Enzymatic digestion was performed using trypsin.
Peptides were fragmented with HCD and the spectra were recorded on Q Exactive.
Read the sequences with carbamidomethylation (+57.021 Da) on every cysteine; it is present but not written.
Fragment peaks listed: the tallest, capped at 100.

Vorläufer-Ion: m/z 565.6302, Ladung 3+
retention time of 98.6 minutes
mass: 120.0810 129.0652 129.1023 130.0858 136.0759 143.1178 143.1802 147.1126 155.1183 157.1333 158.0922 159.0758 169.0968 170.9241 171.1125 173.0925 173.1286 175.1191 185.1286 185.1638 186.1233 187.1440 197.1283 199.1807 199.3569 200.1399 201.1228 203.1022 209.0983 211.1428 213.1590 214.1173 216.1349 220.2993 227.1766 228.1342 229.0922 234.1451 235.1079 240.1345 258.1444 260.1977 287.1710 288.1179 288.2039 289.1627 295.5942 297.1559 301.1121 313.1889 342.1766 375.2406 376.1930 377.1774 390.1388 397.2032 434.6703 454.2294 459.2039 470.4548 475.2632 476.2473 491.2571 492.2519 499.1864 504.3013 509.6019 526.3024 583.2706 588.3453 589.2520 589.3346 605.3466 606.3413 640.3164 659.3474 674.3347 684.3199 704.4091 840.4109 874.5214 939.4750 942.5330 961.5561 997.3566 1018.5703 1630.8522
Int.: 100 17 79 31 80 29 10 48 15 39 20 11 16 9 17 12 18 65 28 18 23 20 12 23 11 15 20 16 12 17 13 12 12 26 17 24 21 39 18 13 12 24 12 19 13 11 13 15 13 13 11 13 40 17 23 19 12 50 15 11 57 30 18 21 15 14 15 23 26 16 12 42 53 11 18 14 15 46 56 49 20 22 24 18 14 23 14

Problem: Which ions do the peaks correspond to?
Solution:
m/z 147.1126: y1 +K
m/z 234.1451: y2 +S
m/z 397.2032: y3 +Y
m/z 454.2294: y4 +G
m/z 583.2706: y5 +E
m/z 684.3199: y6 +T
m/z 840.4109: y8 +GV
m/z 939.4750: y9 +V
m/z 185.1286: b2 +AL
m/z 526.3024: b5 +INN
m/z 129.1023: y1-H2O
m/z 130.0858: y1-NH3
m/z 216.1349: y2-H2O
m/z 640.3164: b6-NH3
m/z 157.1333: a2
m/z 240.1345: GVT-H2O internal
m/z 258.1444: GVT internal
m/z 288.1179: TEG internal
m/z 342.1766: INN internal
m/z 459.2039: NNMV internal
m/z 136.0759: Y immonium

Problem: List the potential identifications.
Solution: ALINNMVVGVTEGYSK, probability 99%

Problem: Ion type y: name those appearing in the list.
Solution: y1, y2, y3, y4, y5, y6, y8 and y9.

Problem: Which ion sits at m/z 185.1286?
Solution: The peak at m/z 185.1286 belongs to b2, i.e. the first 2 residues (AL), charge 1+.